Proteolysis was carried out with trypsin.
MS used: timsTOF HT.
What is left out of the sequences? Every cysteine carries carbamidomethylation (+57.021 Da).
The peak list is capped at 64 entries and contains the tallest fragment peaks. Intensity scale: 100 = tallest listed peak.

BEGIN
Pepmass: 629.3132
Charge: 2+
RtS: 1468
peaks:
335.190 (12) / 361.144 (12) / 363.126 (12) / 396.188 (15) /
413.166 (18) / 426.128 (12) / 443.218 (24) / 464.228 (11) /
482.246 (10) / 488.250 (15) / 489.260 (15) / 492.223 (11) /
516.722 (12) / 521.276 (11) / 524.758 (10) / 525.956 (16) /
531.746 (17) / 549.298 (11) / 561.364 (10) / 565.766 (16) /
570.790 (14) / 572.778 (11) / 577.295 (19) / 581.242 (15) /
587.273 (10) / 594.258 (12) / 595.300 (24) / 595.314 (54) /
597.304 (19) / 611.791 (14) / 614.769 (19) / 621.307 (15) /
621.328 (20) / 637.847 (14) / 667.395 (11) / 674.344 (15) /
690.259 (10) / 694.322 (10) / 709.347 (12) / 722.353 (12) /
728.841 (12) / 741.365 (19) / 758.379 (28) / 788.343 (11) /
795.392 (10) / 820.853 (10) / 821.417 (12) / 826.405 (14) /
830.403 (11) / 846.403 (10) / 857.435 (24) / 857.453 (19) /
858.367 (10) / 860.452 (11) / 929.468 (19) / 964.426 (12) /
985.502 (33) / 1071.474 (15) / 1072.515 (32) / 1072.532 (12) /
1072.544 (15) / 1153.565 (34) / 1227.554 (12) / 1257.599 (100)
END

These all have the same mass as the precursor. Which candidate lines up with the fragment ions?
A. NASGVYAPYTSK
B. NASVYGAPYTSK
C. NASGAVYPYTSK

C
b and y ions with a match: 4 for A, 4 for B and 6 for C.

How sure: 0.99
Annotated peaks:
y3: 335.190
y5-H2O: 577.295
y5: 595.314
y6: 758.379
y7: 857.435
y9: 985.502
y10: 1072.532